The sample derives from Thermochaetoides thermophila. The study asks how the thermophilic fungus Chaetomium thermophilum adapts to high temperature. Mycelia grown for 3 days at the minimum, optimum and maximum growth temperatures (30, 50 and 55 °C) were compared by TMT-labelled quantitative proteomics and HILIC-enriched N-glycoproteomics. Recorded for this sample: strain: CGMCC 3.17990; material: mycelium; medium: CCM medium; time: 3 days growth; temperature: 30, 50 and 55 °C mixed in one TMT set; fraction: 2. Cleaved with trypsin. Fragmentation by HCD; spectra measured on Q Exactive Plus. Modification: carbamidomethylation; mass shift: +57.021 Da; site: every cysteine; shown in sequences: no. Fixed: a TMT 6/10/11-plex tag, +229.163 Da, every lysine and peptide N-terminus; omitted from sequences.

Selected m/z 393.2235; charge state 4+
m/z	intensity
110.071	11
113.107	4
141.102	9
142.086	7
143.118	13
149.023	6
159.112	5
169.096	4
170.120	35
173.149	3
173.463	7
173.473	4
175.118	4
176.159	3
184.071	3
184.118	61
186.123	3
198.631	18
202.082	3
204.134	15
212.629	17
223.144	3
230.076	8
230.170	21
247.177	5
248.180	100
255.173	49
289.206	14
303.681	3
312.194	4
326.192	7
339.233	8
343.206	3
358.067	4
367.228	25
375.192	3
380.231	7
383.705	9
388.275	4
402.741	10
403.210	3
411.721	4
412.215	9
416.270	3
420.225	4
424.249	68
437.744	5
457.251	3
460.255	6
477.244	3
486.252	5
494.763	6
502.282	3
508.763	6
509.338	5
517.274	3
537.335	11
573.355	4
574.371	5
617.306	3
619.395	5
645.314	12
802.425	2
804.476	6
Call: unidentified
Precursor neutral mass: 1568.865 Da